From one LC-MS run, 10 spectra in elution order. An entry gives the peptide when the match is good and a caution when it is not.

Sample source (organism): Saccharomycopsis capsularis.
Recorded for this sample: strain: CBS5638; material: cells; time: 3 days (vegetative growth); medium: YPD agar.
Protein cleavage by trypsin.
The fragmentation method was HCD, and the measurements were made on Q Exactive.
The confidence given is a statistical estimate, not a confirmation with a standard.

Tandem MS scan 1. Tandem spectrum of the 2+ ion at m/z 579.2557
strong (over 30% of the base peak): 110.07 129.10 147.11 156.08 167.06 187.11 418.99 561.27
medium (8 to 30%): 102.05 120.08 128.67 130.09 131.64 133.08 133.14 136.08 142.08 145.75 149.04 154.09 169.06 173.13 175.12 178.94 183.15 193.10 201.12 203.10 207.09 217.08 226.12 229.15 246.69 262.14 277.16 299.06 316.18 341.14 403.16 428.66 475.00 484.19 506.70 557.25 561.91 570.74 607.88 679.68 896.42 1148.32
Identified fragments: none made
Sequence: none found
Neutral mass: 1156.497 Da

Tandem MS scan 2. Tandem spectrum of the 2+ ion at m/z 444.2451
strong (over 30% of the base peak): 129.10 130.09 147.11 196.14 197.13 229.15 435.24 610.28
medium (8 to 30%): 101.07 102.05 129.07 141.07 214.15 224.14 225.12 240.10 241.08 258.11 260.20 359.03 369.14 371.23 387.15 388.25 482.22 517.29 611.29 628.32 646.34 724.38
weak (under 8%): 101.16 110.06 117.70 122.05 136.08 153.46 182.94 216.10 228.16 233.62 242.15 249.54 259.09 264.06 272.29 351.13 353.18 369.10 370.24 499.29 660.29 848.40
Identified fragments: 147.11 = y1, 129.10 = y1-H2O, 435.24 = parent-H2O^2+, 610.28 = b5-H2O, 130.09 = y1-NH3, 646.34 = y5, 369.14 = internal EEQ-H2O, 260.20 = y2, 102.05 = E immonium, 101.07 = a1, 224.14 = b2-H2O, 241.08 = internal EE-H2O, 482.22 = b4-H2O, 214.15 = a2, 628.32 = y5-H2O, 225.12 = b2-NH3, 517.29 = y4, 240.10 = internal EQ-H2O, 371.23 = y3-NH3, 387.15 = internal EEQ, 258.11 = internal EQ, 388.25 = y3, 499.29 = y4-H2O, 353.18 = b3-H2O, 370.24 = y3-H2O, 242.15 = b2, 259.09 = internal EE
Sequence: QLEEQIK (99%)
Elemental formula: C38H66N10O14
Cleavages seen: 5 of 6
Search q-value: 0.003
From protein: Septin (DASC09_031480, A0AAV5QLT7)
Neutral mass: 886.476 Da

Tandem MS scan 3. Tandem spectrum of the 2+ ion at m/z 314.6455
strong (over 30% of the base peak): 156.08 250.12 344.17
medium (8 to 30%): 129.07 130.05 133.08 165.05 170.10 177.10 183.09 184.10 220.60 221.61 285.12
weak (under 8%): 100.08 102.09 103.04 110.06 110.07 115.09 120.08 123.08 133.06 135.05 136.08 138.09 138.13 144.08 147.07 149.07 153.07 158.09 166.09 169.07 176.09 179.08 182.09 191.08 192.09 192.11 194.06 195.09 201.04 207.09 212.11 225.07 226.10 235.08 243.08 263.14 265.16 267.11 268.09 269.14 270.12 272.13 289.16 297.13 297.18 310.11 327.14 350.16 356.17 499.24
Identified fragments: none made
Sequence: no peptide assigned
Neutral mass: 627.276 Da

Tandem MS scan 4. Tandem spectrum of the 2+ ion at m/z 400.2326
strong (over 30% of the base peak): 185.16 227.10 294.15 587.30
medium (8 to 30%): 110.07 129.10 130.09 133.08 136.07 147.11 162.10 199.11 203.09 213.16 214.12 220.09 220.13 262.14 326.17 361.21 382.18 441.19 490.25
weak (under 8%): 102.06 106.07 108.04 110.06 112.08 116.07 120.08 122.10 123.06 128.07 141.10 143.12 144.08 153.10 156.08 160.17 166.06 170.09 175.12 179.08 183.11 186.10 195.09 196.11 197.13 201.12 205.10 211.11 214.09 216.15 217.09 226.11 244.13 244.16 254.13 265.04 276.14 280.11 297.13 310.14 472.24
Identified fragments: 185.16 = a2, 587.30 = y5, 227.10 = internal PE, 294.15 = y5^2+, 129.10 = y1-H2O, 361.21 = y3, 147.11 = y1, 199.11 = internal PE-CO, 441.19 = internal PEVD, 262.14 = y2, 130.09 = y1-NH3, 326.17 = internal PEV, 213.16 = b2, 490.25 = y4, 472.24 = y4-H2O, 102.06 = E immonium, 244.13 = y2-H2O
Sequence: VIPEVDK (90%)
Elemental formula: C36H62N8O12
Cleavages seen: 5 of 6
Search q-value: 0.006
From protein: Phosphoribosylglycinamide formyltransferase (DASC09_032400, A0AAV5QNL9)
Neutral mass: 798.451 Da

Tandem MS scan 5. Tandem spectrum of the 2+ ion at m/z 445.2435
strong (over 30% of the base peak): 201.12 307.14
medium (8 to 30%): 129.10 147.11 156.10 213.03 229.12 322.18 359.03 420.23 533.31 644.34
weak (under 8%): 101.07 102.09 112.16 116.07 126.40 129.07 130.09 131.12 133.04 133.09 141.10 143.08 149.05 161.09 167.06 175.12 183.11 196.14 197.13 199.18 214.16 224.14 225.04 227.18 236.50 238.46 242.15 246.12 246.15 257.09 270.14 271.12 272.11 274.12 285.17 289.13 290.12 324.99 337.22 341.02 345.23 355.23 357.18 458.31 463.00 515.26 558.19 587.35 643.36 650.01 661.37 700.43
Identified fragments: 201.12 = a2, 307.14 = y2, 420.23 = y3, 644.34 = y5-NH3, 229.12 = b2, 533.31 = y4, 129.10 = y1-H2O, 147.11 = y1, 661.37 = y5, 101.07 = Q immonium, 242.15 = internal IQ, 133.04 = C(cam) immonium, 274.12 = internal IC[Carbamidomethyl], 214.16 = internal IQ-CO, 290.12 = y2-NH3, 289.13 = y2-H2O, 130.09 = y1-NH3, 357.18 = b3, 199.18 = internal II-CO, 355.23 = internal IQI, 246.12 = internal IC[Carbamidomethyl]-CO, 227.18 = internal II
Sequence: DIQIIC[Carbamidomethyl]K (95%)
Elemental formula: C38H68N10O12S
Cleavages seen: 5 of 6
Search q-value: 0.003
From protein: Pyruvate kinase (DASC09_000290, A0AAV5QDD5)
Neutral mass: 888.472 Da

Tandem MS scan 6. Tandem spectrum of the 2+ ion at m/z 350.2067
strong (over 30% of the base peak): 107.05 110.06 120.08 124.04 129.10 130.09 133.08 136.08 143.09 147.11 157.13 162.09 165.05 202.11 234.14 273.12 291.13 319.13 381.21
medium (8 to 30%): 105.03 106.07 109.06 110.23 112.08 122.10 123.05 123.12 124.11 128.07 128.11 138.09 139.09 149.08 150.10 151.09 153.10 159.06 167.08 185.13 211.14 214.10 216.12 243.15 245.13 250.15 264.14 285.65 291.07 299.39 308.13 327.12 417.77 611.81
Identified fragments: none made
Sequence: none found
Neutral mass: 698.399 Da

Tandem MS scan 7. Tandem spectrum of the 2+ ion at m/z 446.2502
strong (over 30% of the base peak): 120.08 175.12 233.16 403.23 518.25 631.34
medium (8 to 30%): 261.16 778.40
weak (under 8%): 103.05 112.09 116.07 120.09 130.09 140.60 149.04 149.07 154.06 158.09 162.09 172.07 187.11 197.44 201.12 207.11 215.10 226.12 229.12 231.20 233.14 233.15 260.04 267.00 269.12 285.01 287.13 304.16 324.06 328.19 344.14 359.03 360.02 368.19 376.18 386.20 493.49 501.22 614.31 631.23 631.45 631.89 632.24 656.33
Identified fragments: 120.08 = F immonium, 233.16 = a2, 631.34 = y5, 403.23 = y3, 175.12 = y1, 518.25 = y4, 778.40 = y6, 261.16 = b2, 229.12 = internal ID, 287.13 = y2-NH3, 187.11 = internal DV-CO, 158.09 = y1-NH3, 501.22 = y4-NH3, 614.31 = y5-NH3, 304.16 = y2, 201.12 = internal ID-CO, 386.20 = y3-NH3, 376.18 = internal FID, 328.19 = internal IDV, 344.14 = internal DVE, 215.10 = internal DV, 112.09 = R-NH3 immonium
Sequence: LFIDVER (98%)
Elemental formula: C41H66N10O12
Cleavages seen: 6 of 6
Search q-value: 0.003
From protein: phosphoglycerate mutase (2,3-diphosphoglycerate-dependent) (DASC09_027150, A0AAV5QM16)
Neutral mass: 890.486 Da

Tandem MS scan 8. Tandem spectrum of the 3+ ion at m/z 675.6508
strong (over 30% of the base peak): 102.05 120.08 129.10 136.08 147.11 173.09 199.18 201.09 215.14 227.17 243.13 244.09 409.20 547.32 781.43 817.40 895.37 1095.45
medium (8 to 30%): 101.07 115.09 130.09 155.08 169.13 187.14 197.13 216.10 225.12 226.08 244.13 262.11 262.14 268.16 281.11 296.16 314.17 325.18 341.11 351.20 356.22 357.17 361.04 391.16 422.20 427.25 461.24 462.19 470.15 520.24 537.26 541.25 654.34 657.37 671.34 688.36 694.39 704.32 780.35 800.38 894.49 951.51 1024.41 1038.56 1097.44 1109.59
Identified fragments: none made
Sequence: no confident match
Neutral mass: 2023.931 Da

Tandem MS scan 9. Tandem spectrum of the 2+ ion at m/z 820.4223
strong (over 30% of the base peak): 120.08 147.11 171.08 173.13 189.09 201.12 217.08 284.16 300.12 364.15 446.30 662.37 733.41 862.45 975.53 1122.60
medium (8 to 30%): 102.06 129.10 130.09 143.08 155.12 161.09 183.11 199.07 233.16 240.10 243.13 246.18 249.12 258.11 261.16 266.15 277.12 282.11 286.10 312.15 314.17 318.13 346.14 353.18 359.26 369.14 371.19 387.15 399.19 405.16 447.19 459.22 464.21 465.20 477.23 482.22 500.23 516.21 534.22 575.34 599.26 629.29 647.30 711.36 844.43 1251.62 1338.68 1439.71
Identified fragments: none made
Sequence: unknown
Neutral mass: 1638.830 Da

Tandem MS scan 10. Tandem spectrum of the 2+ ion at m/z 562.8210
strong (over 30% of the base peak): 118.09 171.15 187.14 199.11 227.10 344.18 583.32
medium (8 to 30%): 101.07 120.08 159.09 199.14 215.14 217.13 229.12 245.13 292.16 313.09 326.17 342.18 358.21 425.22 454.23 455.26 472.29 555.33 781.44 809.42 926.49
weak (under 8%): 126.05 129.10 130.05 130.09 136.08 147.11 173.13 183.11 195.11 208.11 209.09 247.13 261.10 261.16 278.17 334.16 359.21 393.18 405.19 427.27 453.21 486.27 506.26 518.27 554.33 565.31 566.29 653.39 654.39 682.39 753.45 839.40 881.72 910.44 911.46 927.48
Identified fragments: none made
Sequence: unassigned
Neutral mass: 1123.627 Da